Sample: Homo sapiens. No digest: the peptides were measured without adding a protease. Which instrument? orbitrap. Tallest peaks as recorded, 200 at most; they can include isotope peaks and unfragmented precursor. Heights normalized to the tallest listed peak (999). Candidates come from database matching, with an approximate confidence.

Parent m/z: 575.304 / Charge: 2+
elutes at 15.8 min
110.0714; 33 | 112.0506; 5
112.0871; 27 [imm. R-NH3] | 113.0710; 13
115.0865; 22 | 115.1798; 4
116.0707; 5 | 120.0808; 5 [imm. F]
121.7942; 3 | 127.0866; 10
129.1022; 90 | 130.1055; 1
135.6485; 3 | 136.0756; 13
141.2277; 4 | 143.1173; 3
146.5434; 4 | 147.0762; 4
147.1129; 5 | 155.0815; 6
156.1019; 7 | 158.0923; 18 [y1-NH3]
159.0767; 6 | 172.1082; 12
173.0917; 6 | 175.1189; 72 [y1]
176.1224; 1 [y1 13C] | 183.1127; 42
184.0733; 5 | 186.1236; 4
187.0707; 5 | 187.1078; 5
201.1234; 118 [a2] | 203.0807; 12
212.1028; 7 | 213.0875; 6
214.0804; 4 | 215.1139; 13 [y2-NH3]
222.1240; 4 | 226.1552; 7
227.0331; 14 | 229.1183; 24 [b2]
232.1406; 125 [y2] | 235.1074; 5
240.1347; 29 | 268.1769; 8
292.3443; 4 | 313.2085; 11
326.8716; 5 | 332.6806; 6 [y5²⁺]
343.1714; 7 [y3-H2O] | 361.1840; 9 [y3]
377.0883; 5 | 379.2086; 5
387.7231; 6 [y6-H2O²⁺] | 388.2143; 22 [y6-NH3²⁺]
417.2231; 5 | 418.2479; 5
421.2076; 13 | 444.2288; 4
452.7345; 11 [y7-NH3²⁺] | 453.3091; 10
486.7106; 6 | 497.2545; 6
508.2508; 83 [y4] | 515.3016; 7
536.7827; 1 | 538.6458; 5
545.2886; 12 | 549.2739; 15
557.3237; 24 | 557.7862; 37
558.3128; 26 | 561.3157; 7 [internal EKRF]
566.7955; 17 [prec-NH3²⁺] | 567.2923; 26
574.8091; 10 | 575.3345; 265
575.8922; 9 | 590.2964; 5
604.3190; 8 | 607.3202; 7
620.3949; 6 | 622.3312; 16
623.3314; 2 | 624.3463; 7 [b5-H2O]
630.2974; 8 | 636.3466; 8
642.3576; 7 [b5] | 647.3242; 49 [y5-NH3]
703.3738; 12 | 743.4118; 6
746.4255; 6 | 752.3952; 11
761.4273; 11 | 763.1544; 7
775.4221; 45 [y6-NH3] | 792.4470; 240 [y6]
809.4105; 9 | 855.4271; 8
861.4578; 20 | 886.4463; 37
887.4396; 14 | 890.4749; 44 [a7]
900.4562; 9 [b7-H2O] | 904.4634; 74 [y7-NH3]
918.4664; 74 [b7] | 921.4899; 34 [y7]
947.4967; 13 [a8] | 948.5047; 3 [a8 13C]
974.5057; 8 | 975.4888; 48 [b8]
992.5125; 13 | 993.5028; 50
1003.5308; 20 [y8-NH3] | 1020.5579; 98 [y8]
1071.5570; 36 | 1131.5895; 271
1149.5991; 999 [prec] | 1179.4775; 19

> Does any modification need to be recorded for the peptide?
No, nothing to report.

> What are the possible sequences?
  EVEKRFEGR [very high, 99%]

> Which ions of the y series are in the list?
y1, y2, y3, y4, y5, y6, y7 and y8.

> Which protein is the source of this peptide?
FACT complex subunit SSRP1 (SSRP1, Q08945), residues 293 to 301.

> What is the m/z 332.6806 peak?
Assignment for m/z 332.6806: y5²⁺, i.e. the last 5 residues (RFEGR), charge 2+.

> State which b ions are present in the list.
b2, b5, b7 and b8.